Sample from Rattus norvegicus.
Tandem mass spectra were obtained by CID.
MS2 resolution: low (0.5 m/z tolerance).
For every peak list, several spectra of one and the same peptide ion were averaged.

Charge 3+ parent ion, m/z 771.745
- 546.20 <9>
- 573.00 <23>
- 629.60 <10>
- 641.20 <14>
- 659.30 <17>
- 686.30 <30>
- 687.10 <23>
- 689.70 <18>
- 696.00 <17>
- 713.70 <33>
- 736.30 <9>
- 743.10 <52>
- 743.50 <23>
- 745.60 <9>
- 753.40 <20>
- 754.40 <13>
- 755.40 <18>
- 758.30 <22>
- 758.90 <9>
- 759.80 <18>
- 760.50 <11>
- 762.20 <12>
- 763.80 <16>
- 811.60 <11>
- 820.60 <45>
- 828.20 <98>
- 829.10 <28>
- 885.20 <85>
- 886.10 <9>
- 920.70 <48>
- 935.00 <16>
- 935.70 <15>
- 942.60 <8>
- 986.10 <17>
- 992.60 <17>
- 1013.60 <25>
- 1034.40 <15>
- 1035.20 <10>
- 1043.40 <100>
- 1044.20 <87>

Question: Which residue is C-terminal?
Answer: Arginine (R).

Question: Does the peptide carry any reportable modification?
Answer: Nope.

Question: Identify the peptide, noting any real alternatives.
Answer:
1. DITDTLVAINIPEGAHHLDLR | 99%

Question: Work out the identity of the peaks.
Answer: y10^2 at 573.00, y11^2 +I at 629.60, y12^2 +N at 686.30, y13^2 +I at 743.10, y15^2 +VA at 828.20, y17^2 +TL at 935.00, y18^2 +D at 992.60, y19^2 +T at 1043.40, b5 at 546.20, b6 +L at 659.30, b7 +V at 758.30, b9 +AI at 942.60, b19^2 at 1013.60, b20^3 +L at 713.70, b6-H2O at 641.20